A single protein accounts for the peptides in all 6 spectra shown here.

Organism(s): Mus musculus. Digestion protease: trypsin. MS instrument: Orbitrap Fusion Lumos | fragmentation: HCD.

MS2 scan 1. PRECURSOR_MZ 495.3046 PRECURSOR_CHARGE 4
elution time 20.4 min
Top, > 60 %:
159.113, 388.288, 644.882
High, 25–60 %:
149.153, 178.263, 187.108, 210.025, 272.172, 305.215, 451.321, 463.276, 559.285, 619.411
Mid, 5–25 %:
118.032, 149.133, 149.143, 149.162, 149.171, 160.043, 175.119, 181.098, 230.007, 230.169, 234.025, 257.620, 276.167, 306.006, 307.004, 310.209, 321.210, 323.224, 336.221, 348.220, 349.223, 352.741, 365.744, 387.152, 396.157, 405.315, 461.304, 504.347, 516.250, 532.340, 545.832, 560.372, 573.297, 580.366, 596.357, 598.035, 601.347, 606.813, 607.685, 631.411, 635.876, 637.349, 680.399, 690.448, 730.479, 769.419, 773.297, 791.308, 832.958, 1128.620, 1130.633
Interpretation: SVK[TMTpro]APTVK[TMTpro]PGETR (99%)
Ions assigned:
  159.11 a2
  175.12 y1
  187.11 b2
  276.17 y2
  305.22 whole tag
  310.21 b3 2+
  545.83 y7 2+
  559.29 y5
  596.36 y8 2+
  598.04 y11 3+
  619.41 b3
  635.88 y9-H2O 2+
  644.88 y9 2+
  680.40 y10 2+
  690.45 b4
  730.48 internal-PTVK[TMTpro]

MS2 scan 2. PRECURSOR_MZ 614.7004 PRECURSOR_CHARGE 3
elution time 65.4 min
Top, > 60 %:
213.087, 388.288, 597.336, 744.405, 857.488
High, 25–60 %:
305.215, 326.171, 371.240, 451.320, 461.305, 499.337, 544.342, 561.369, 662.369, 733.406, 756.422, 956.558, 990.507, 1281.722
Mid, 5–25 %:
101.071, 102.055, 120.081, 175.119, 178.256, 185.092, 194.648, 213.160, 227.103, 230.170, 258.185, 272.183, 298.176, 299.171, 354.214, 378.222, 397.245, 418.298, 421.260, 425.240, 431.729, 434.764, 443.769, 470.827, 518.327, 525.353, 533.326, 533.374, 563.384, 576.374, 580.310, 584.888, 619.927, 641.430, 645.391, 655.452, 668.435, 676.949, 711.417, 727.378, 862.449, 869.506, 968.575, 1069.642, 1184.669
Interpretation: QK[TMTpro]PDIVLFPEPVR (99%)
Ions assigned:
  101.07 a1
  102.06 immonium E
  120.08 immonium F
  175.12 y1
  185.09 internal-PD-CO
  213.09 internal-PD
  213.16 internal-IV
  227.10 internal-PE
  272.18 b2-H2O 2+
  299.17 y5 2+
  305.22 whole tag
  326.17 internal-PDI
  354.21 y3-NH3
  371.24 y3
  378.22 b4-H2O 2+
  425.24 internal-PDIV
  434.76 b5-H2O 2+
  443.77 b5 2+
  533.37 a2
  544.34 b2-NH3
  561.37 b2
  580.31 y5-NH3
  597.34 y5
  645.39 internal-K[TMTpro]PD
  727.38 y6-NH3
  744.41 y6
  756.42 b4-NH3
  857.49 y7
  869.51 b5-NH3
  956.56 y8
  968.58 b6-NH3
  1069.64 y9
  1184.67 y10
  1281.72 y11

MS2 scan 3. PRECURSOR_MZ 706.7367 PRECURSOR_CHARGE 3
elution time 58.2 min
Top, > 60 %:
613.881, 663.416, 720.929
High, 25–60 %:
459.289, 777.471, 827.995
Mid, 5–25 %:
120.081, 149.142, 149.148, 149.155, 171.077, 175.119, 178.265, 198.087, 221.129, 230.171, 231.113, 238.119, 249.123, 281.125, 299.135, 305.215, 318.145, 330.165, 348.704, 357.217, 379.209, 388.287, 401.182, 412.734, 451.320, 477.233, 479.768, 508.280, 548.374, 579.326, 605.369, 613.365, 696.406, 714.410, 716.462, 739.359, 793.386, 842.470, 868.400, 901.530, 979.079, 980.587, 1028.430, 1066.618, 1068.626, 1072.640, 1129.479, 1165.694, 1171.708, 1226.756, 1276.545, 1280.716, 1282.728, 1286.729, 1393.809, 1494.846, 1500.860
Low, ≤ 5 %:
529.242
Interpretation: AGSTFTIDVPISGRPAPK[TMTpro] (99%)
Ions assigned:
  120.08 immonium F
  198.09 b3-H2O
  221.13 internal-TF-CO
  231.11 internal-TF-H2O
  249.12 internal-TF
  299.14 b4-H2O
  305.22 whole tag
  330.17 internal-TID
  451.32 y1
  477.23 internal-FTID
  548.37 y2
  605.37 y9-NH3 2+
  613.88 y9 2+
  663.42 y10 2+
  716.46 y4
  720.93 y11 2+
  777.47 y12 2+
  828.00 y13 2+
  901.53 y14 2+
  1226.76 y9

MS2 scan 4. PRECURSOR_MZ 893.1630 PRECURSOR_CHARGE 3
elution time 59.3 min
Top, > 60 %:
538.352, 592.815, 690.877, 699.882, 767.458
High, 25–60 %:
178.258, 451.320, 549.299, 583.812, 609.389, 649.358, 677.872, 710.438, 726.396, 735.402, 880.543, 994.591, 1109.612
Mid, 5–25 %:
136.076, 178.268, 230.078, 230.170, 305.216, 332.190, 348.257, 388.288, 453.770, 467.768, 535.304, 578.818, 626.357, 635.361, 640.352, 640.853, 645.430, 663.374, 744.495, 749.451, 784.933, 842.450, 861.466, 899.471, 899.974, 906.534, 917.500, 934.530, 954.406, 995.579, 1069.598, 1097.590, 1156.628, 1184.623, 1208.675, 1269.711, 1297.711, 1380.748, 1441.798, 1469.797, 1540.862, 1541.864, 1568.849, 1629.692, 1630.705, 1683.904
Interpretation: [TMTpro]-RSDTGLYSITAVN[Deamidated]NLGTASK[TMTpro] (98%)
Ions assigned:
  136.08 immonium Y
  230.08 internal-N[Deamidated]N
  305.22 whole tag
  332.19 b3 2+
  451.32 y1
  467.77 b6 2+
  538.35 y2
  549.30 b7 2+
  583.81 b8-H2O 2+
  592.82 b8 2+
  609.39 y3
  649.36 b9 2+
  663.37 b3
  699.88 b10 2+
  710.44 y4
  726.40 b11-H2O 2+
  735.40 b11 2+
  749.45 y5-H2O
  767.46 y5
  784.93 b12 2+
  842.45 b13 2+
  880.54 y6
  899.47 b14 2+
  899.97 b14 2+ isotope
  906.53 a6
  917.50 b6-NH3
  934.53 b6
  994.59 y7
  1069.60 a7
  1097.59 b7
  1109.61 y8
  1156.63 a8
  1184.62 b8
  1208.68 y9
  1269.71 a9
  1297.71 b9
  1441.80 a11
  1469.80 b11
  1540.86 a12
  1541.86 a12 isotope
  1568.85 b12

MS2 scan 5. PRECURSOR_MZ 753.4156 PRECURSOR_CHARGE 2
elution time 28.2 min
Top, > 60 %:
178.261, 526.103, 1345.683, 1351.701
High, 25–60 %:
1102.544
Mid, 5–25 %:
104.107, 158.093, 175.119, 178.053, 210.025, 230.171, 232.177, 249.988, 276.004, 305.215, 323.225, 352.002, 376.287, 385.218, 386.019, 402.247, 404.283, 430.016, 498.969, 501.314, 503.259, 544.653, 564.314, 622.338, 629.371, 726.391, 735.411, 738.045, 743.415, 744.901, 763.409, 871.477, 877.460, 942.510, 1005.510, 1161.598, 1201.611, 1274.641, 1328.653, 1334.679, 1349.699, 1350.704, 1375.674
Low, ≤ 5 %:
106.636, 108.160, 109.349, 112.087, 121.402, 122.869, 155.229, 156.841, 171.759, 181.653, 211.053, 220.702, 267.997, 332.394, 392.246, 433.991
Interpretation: [TMTpro]-VC[Carbamidomethyl]AQNQVGIGR (99%)
Ions assigned:
  112.09 immonium R-NH3
  158.09 y1-NH3
  175.12 y1
  305.22 whole tag
  376.29 a1
  385.22 y4-NH3
  402.25 y4
  404.28 b1
  501.31 y5
  564.31 b2
  629.37 y6
  726.39 y7-NH3
  735.41 a4
  743.42 y7
  744.90 precursor-NH3 2+
  763.41 b4
  871.48 y8
  877.46 b5
  942.51 y9
  1005.51 b6
  1102.54 y10
  1161.60 b8

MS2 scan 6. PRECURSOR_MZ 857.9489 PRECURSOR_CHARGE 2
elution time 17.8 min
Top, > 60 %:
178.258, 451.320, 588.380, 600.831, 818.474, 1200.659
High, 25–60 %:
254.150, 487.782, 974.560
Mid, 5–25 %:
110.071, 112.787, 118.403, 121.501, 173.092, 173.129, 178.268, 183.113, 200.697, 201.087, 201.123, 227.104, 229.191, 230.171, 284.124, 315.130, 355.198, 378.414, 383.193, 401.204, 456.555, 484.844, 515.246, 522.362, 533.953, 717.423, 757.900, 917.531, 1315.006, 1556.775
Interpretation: VTAENPEGVTEHK[TMTpro] (99%)
Ions assigned:
  110.07 immonium H
  173.09 internal-TA
  173.13 a2
  183.11 b2-H2O
  201.09 internal-AE
  201.12 b2
  227.10 internal-PE
  254.15 b3-H2O
  284.12 internal-PEG
  315.13 internal-AEN
  383.19 b4-H2O
  401.20 b4
  451.32 y1
  487.78 y6 2+
  515.25 b5
  588.38 y2
  600.83 y8 2+
  717.42 y3
  757.90 y11 2+
  818.47 y4
  917.53 y5
  974.56 y6
  1200.66 y8

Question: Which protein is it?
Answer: Titin (Ttn, A2ASS6).